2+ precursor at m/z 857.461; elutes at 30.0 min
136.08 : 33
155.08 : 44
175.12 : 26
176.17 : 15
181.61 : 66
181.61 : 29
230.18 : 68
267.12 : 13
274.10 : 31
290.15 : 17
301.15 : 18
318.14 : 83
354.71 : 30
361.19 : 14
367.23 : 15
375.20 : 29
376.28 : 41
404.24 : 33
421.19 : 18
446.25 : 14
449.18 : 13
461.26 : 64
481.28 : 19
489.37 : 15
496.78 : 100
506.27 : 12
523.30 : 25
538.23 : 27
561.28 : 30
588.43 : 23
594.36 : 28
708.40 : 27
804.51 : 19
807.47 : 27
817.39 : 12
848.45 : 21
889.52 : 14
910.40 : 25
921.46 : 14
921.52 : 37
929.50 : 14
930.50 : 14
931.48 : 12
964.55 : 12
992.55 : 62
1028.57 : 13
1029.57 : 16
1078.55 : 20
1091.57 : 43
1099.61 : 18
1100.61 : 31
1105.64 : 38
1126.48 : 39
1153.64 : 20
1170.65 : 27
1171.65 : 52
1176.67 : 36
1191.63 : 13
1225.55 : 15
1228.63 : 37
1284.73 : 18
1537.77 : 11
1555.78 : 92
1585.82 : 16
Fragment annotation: y1 376.28, y2 489.37, y3 588.43, y5 804.51, y8 1153.64, b2 446.25, b3 561.28, b6 910.40, b8 1126.48, b9 1225.55, parent-H2O 2+ 848.45
Best match: [TMT6plex]-TDDSFDTDVLK[TMT6plex]
Assignment confidence: 75%
Other candidates: something unlisted (confidence 25%)
Measured neutral mass: 1712.907 Da

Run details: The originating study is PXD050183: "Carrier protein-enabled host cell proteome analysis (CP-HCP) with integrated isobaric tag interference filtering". Sample species: Escherichia coli. The study tests how a high-abundance recombinant protein (BSA) interferes with quantification of E. coli host cell proteins in TMT-multiplexed carrier-proteome experiments. It compares MS2 and MS3 (SPS with real-time search) acquisition methods and introduces an interference detection channel to flag co-isolation and co-fragmentation. Conditions of this sample: strain: DH5-alpha; material: cell lysate digest; medium: LB broth. The proteins had been digested by trypsin. Acquisition: HCD on Orbitrap Fusion.